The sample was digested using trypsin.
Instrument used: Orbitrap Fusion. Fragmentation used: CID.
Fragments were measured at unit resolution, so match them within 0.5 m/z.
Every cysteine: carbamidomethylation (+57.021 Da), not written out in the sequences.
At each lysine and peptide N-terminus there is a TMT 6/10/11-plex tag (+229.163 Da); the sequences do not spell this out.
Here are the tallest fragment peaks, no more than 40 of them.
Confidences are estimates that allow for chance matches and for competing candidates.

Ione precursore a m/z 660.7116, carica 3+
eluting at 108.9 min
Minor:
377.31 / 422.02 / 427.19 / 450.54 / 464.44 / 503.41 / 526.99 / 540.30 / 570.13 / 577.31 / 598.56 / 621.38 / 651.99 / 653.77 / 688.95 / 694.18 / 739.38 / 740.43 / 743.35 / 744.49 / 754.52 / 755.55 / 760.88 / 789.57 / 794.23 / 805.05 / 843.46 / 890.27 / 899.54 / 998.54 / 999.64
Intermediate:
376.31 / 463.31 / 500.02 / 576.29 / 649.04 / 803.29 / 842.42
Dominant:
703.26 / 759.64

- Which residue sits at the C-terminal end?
  Lysine [K].

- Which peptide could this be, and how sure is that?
  GNTAGLVGVDQYISK 99%

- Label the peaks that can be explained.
  703.26: b12(2+)
759.64: b13(2+)
463.31: y2
803.29: b14(2+)
576.29: y3
376.31: y1
500.02: b9(2+)
842.42: b7
577.31: y3 13C
464.44: y2 13C
739.38: y4
743.35: b6
621.38: b11(2+)
843.46: b7 13C
377.31: y1 13C
899.54: b8
998.54: b9
744.49: b6 13C
740.43: y4 13C

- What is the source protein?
  Elongation factor 2 (PAPYR_8680, A0ABQ8UCI6), residues 511 to 525; the same sequence is also encoded elsewhere (other genes: 1).